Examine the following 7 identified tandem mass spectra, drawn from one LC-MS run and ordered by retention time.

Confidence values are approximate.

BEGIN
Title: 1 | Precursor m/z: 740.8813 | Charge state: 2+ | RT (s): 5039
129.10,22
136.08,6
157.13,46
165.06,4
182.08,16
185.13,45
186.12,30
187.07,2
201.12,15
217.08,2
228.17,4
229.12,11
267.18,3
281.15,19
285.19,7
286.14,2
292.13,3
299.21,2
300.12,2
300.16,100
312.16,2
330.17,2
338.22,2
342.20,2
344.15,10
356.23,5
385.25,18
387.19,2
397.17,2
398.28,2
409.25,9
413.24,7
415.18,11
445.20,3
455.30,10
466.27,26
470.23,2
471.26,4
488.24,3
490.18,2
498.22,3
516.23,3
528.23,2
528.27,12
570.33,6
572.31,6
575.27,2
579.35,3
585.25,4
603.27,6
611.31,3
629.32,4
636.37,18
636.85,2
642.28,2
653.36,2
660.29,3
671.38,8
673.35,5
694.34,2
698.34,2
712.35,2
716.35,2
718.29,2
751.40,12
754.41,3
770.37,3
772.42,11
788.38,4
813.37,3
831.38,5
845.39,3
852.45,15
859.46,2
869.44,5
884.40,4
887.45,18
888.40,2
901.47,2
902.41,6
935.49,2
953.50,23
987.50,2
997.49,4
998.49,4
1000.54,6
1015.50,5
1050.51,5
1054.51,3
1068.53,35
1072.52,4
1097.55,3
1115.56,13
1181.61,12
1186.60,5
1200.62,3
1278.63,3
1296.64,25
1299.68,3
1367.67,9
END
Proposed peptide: LADLDTTDGLGKVY
Certainty: firm
Calculated monoisotopic mass: 1479.7457 Da | Protein's organism: Homo sapiens
Peak labels: y1 at 182.08, y2 at 281.15, y3 at 409.25, y4 at 466.27, y5 at 579.35, y6 at 636.37, y7 at 751.40, y8 at 852.45, y9 at 953.50, y10 at 1068.53, y11 at 1181.61, y12 at 1296.64, y13 at 1367.67, b2 at 185.13, b3 at 300.16, b4 at 413.24, b5 at 528.27, b6 at 629.32, b8 at 845.39, b9 at 902.41, b10 at 1015.50, b11 at 1072.52, b12 at 1200.62, b13 at 1299.68, y9-H2O at 935.49, y10-H2O at 1050.51, y12-H2O at 1278.63, b6-H2O at 611.31, b7-H2O at 712.35, b9-H2O at 884.40, b10-H2O at 997.49, b11-H2O at 1054.51, a2 at 157.13, a4 at 385.25, a10 at 987.50, GK internal at 186.12, AD internal at 187.07, DL-CO internal at 201.12, DT internal at 217.08, KV internal at 228.17, DL internal at 229.12, GKV internal at 285.19, DGL internal at 286.14, LGK internal at 299.21, LDT-H2O internal at 312.16, LDT internal at 330.17, DLD internal at 344.15, GLGK internal at 356.23, TDGL internal at 387.19, LGKV internal at 398.28, ADLD internal at 415.18, DLDT internal at 445.20, imm. Y at 136.08, b10-H2O isotope at 998.49

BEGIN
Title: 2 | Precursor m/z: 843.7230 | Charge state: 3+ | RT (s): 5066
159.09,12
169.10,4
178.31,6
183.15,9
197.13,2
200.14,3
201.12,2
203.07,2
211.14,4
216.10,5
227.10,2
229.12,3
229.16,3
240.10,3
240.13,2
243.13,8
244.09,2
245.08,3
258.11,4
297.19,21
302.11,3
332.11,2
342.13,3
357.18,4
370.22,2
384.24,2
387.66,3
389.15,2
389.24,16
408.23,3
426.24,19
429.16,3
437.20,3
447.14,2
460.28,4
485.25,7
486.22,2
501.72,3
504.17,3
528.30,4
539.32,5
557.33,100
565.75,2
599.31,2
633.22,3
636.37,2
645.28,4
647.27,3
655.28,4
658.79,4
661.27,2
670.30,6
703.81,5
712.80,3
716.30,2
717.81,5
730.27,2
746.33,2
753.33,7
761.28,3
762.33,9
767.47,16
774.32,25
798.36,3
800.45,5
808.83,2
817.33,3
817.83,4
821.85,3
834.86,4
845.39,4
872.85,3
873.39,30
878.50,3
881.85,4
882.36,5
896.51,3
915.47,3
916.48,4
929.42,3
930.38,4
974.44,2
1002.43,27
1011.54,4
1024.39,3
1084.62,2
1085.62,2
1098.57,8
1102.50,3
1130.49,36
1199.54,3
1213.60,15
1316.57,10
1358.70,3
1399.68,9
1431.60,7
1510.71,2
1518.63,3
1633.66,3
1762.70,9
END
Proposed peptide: ARAADC(cam)EVEQWDSDEPIPAKEL
Certainty: firm
Calculated monoisotopic mass: 2528.1489 Da | Protein's organism: Homo sapiens
Peak labels: y3 at 389.24, y4 at 460.28, y5 at 557.33, y7 at 767.47, y7²⁺ at 384.24, y8 at 896.51, y9 at 1011.54, y10 at 1098.57, y11 at 1213.60, y12 at 1399.68, b4 at 370.22, b5 at 485.25, b6 at 645.28, b7 at 774.32, b7²⁺ at 387.66, b8 at 873.39, b8²⁺ at 437.20, b9 at 1002.43, b9²⁺ at 501.72, b10 at 1130.49, b10²⁺ at 565.75, b11 at 1316.57, b11²⁺ at 658.79, b12 at 1431.60, b12²⁺ at 716.30, b13 at 1518.63, b14 at 1633.66, b14²⁺ at 817.33, b15 at 1762.70, b15²⁺ at 881.85, b16²⁺ at 930.38, b21²⁺ at 1199.54, y2-H2O at 243.13, y5-H2O at 539.32, y8-H2O at 878.50, y13-NH3 at 1510.71, b14-NH3²⁺ at 808.83, b15-H2O²⁺ at 872.85, a7 at 746.33, a8 at 845.39, a9 at 974.44, a10 at 1102.50, PA internal at 169.10, PI-CO internal at 183.15, AK internal at 200.14, EV-CO internal at 201.12, DS internal at 203.07, PI internal at 211.14, EP internal at 227.10, EV internal at 229.12, EQ-H2O internal at 240.10, DE internal at 245.08, EQ internal at 258.11, PAK internal at 297.19, WD internal at 302.11, SDE internal at 332.11, DEP internal at 342.13, VEQ internal at 357.18, C(cam)EV internal at 389.15, PAKE internal at 426.24, SDEP internal at 429.16, DSDE internal at 447.14, EVEQ internal at 486.22, DC(cam)EV internal at 504.17, PIPAKE internal at 636.37, imm. W at 159.09, b14²⁺ isotope at 817.83, b15²⁺ isotope at 882.36

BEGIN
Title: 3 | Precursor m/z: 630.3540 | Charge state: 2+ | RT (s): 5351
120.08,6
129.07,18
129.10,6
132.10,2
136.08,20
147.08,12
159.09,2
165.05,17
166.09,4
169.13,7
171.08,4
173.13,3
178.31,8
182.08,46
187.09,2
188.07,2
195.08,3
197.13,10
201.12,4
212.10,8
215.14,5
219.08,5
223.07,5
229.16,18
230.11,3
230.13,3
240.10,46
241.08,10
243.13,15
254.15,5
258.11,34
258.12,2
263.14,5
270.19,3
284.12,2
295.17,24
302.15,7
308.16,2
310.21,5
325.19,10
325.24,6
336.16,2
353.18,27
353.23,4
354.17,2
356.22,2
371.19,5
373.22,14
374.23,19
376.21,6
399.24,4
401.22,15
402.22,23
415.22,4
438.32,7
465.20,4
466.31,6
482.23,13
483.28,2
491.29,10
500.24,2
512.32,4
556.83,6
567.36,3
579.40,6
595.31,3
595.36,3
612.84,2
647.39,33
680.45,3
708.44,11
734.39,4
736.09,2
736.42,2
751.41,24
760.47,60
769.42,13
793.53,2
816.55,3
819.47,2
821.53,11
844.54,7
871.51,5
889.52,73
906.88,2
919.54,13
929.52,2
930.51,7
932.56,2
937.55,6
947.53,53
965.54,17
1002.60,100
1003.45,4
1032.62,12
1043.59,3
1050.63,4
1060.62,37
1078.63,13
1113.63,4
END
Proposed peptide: EQLELRPVLY
Certainty: firm
Calculated monoisotopic mass: 1258.6921 Da
Peak labels: y1 at 182.08, y2 at 295.17, y4 at 491.29, y5 at 647.39, y6 at 760.47, y7 at 889.52, y8 at 1002.60, b2 at 258.11, b3 at 371.19, b4 at 500.24, b6 at 769.42, b8 at 965.54, b8²⁺ at 483.28, b9 at 1078.63, y7-H2O at 871.51, y9-NH3 at 1113.63, y9-H2O²⁺ at 556.83, b2-H2O at 240.10, b2-NH3 at 241.08, b3-H2O at 353.18, b3-NH3 at 354.17, b4-H2O at 482.23, b5-H2O at 595.31, b6-H2O at 751.41, b6-H2O²⁺ at 376.21, b8-H2O at 947.53, b9-H2O at 1060.62, a2 at 230.11, a8 at 937.55, a9 at 1050.63, PV-CO internal at 169.13, PV internal at 197.13, LE-CO internal at 215.14, LE internal at 243.13, LR internal at 270.19, PVL internal at 310.21, RPV internal at 353.23, LEL internal at 356.22, ELR internal at 399.24, LRPV internal at 466.31, LELR internal at 512.32, imm. Y at 136.08

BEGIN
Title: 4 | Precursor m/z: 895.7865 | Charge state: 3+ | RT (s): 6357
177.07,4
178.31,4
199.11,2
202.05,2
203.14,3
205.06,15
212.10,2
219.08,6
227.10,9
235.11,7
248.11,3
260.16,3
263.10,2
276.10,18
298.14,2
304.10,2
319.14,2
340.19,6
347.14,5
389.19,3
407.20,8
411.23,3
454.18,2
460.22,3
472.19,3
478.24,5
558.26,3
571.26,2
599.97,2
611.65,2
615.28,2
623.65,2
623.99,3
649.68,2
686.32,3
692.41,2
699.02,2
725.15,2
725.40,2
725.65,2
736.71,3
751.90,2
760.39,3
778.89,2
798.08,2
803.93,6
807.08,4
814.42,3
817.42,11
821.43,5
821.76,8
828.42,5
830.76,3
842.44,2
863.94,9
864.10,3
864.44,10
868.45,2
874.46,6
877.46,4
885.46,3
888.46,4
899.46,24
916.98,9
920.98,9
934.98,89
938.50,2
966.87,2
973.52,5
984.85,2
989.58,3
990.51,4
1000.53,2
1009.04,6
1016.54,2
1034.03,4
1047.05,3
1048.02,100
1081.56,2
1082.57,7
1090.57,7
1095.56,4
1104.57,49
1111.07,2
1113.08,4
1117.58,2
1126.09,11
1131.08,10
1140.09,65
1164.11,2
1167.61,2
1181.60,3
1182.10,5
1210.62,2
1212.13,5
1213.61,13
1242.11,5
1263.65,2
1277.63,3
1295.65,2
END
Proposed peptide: DFPAAGSAARRDVQNVAAAPELAM(ox)GAL
Certainty: good
Calculated monoisotopic mass: 2684.3340 Da | Protein's organism: Homo sapiens
Peak labels: y2 at 203.14, y3 at 260.16, y4 at 407.20, y5 at 478.24, y8 at 817.42, y9 at 888.46, y25²⁺ at 1212.13, b2 at 263.10, b15²⁺ at 778.89, b16²⁺ at 828.42, b17²⁺ at 863.94, b18²⁺ at 899.46, b19²⁺ at 934.98, b21²⁺ at 1048.02, b22²⁺ at 1104.57, b23²⁺ at 1140.09, b24²⁺ at 1213.61, b25²⁺ at 1242.11, b26²⁺ at 1277.63, y4-H2O at 389.19, b22-H2O²⁺ at 1095.56, b23-H2O²⁺ at 1131.08, a2 at 235.11, precursor-CH4SO³⁺ at 874.46, M(ox)G-CO internal at 177.07, PE-CO internal at 199.11, M(ox)G internal at 205.06, AM(ox) internal at 219.08, PE internal at 227.10, AM(ox)G internal at 276.10, APE internal at 298.14, PEL internal at 340.19, AM(ox)GA internal at 347.14, APEL internal at 411.23, PELAM(ox) internal at 558.26, PELAM(ox)G internal at 615.28, b17²⁺ isotope at 864.44

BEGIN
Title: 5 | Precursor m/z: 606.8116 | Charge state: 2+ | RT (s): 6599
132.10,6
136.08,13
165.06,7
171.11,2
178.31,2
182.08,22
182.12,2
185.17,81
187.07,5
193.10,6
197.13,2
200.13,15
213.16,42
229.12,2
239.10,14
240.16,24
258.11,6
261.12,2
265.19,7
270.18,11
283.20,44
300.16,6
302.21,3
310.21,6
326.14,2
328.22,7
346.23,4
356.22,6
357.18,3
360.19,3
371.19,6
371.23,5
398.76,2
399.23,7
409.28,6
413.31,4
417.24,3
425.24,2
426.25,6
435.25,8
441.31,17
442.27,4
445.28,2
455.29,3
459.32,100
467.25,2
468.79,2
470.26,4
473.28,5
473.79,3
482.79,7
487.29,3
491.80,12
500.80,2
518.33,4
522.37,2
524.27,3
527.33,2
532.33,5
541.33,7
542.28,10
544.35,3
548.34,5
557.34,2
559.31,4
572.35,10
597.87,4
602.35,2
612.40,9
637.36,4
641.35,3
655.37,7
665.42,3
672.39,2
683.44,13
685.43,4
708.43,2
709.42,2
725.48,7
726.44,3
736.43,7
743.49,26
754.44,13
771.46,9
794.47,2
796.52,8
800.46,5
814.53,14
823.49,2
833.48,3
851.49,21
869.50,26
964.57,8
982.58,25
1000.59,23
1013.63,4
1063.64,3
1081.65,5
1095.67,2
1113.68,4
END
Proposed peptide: YPVLVIDSSGY
Certainty: good
Calculated monoisotopic mass: 1211.6074 Da | Protein's organism: Homo sapiens
Peak labels: y1 at 182.08, y2 at 239.10, y3 at 326.14, b2 at 261.12, b3 at 360.19, b4 at 473.28, b5 at 572.35, b6 at 685.43, b7 at 800.46, a4 at 445.28, a5 at 544.35, imm. Y at 136.08

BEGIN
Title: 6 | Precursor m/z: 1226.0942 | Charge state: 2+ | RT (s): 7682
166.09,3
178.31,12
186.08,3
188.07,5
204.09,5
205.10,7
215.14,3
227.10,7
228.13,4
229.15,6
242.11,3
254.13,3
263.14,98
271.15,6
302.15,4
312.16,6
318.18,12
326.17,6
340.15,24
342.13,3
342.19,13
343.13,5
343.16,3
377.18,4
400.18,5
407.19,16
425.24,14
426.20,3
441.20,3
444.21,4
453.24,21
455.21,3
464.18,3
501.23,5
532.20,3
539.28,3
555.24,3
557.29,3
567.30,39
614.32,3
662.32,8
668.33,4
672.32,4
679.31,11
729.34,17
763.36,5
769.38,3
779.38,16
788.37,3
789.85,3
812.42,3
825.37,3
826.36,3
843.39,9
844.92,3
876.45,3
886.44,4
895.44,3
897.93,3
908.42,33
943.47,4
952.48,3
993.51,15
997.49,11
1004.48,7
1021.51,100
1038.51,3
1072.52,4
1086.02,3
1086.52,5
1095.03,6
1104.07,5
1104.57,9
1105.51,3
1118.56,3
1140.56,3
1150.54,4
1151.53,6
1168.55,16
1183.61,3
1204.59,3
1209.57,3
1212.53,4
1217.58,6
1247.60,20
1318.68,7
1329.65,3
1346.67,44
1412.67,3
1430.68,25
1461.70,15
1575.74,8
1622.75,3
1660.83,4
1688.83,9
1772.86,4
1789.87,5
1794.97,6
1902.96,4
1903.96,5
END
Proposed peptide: NRAPQPDELPEVDNLTLDGNPF
Certainty: firm
Calculated monoisotopic mass: 2450.1714 Da | Protein's organism: Homo sapiens
Peak labels: y1 at 166.09, y2 at 263.14, y3 at 377.18, y6 at 662.32, y7 at 763.36, y8 at 876.45, y10 at 1105.51, y11 at 1204.59, y13 at 1430.68, b2 at 271.15, b3 at 342.19, b5 at 567.30, b7 at 779.38, b8 at 908.42, b9 at 1021.51, b10 at 1118.56, b11 at 1247.60, b12 at 1346.67, b13 at 1461.70, b14 at 1575.74, b14²⁺ at 788.37, b15 at 1688.83, b15²⁺ at 844.92, b16 at 1789.87, b16²⁺ at 895.44, b17 at 1902.96, b20²⁺ at 1095.03, y5-NH3 at 532.20, y13-H2O at 1412.67, b2-NH3 at 254.13, b9-NH3 at 1004.48, b12-NH3 at 1329.65, b16-H2O²⁺ at 886.44, b17-NH3²⁺ at 943.47, b20-H2O²⁺ at 1086.02, b20-NH3²⁺ at 1086.52, a9 at 993.51, a12 at 1318.68, a15 at 1660.83, precursor-NH3²⁺ at 1217.58, LT internal at 215.14, PE internal at 227.10, NL internal at 228.13, PEV internal at 326.17, PDE internal at 342.13, DNL internal at 343.16, LDGN internal at 400.18, PEVD internal at 441.20, DNLT internal at 444.21, PDEL internal at 455.21, PEVDN internal at 555.24, PEVDNL internal at 668.33, b17 isotope at 1903.96

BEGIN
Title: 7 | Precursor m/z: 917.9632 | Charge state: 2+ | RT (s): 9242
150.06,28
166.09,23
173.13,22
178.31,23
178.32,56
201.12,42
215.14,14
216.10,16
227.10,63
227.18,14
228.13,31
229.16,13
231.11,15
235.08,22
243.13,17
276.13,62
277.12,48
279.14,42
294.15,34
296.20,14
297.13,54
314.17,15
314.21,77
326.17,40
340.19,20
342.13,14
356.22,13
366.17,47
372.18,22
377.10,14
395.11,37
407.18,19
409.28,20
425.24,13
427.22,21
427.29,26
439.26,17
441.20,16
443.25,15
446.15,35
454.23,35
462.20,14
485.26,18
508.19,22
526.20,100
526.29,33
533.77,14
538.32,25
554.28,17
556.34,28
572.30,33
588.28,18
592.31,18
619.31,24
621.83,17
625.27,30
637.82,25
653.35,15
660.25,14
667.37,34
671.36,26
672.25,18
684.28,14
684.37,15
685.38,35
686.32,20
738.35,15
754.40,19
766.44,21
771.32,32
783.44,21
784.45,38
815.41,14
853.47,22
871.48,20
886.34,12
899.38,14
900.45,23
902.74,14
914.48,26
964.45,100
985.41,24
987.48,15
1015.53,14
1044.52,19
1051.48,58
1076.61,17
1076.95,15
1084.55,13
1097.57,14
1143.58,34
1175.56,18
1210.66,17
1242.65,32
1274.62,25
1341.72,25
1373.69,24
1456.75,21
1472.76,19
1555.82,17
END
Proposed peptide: SILLEEVSPELVC(cam)SM(ox)L
Certainty: firm
Calculated monoisotopic mass: 1833.9104 Da | Protein's organism: Homo sapiens
Peak labels: y2 at 279.14, y3 at 366.17, y4 at 526.20, y5 at 625.27, y6 at 738.35, y8 at 964.45, y9 at 1051.48, b2 at 201.12, b3 at 314.21, b4 at 427.29, b5 at 556.34, b6 at 685.38, b7 at 784.45, b8 at 871.48, b10 at 1097.57, b11 at 1210.66, y2-CH4SO at 215.14, y4-CH4SO at 462.20, y4-H2O at 508.19, y8-CH4SO at 900.45, y9-CH4SO at 987.48, b3-H2O at 296.20, b4-H2O at 409.28, b5-H2O at 538.32, b6-H2O at 667.37, b7-H2O at 766.44, b8-H2O at 853.47, a2 at 173.13, PEL internal at 340.19, LLE internal at 356.22, LEE internal at 372.18, C(cam)SM(ox)-H2O internal at 377.10, C(cam)SM(ox) internal at 395.11, SPEL internal at 427.22, PELV internal at 439.26, LLEE internal at 485.26, PELVC(cam)S internal at 686.32

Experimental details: The sample was sourced from Homo sapiens. The study asks whether a non-polymerizing form of uromodulin that keeps the external hydrophobic patch (THP+EHP) exists in urine and serum. Uromodulin was immunoprecipitated from human urine (after removing polymerizing THP) or from serum and digested with trypsin or chymotrypsin to map its C terminus by LC-MS/MS with different fragmentation modes. The sample: method: Orbitrap Fusion Lumos, chymotrypsin digest, EThcD. Digestion enzyme: chymotrypsin. Fragmentation by HCD.